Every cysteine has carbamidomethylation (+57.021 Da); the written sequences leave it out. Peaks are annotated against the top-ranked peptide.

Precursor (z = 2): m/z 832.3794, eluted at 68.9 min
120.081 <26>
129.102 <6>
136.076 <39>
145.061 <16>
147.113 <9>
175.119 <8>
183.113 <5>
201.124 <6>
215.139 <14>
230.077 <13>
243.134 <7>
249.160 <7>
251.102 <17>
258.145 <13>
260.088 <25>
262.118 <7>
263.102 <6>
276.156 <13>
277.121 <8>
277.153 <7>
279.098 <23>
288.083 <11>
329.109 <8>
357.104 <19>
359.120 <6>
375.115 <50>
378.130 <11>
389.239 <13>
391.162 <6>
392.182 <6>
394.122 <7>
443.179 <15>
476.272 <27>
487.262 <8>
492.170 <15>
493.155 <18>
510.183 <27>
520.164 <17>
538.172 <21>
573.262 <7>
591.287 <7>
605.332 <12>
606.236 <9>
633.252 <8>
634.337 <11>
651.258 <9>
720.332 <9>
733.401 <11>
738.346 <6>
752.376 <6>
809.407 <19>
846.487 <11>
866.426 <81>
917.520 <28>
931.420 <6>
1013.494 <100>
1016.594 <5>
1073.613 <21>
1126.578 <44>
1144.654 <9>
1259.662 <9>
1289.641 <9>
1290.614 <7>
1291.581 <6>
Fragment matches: 120.081 imm. F, 129.102 y1-H2O, 136.076 imm. Y, 145.061 b2, 147.113 y1, 183.113 int(SL-H2O), 201.124 int(SL), 215.139 int(LE-CO), 243.134 int(LE), 249.160 int(YL-CO), 251.102 int(DY-CO), 258.145 y2-H2O, 260.088 b3, 262.118 int(FGG), 276.156 y2, 277.153 int(YL), 279.098 int(DY), 288.083 int(GDD), 357.104 b4-H2O, 375.115 b4, 389.239 y3, 391.162 int(GGFE), 392.182 int(DYL), 394.122 int(DDY), 476.272 y4, 520.164 b5-H2O, 633.252 b6-H2O, 651.258 b6, 752.376 y6, 809.407 y7, 866.426 y8, 1013.494 y9, 1126.578 y10, 1289.641 y11
Best hit: SGDDYLFGGFESLEK [near certain]
PTMs: none
Chemical formula: C75H106N16O27
Theoretical neutral mass: 1662.7413 Da
Intensity explained: 67%
Bond coverage: 12 of 14
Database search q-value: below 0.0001
Neutral mass: 1662.744 Da
Residues the ladder does not order: S1-G2, F10-E11

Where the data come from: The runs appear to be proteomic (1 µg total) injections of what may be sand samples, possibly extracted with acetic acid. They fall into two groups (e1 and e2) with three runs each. The proteins had been digested by trypsin. The technique used to fragment the peptides was HCD.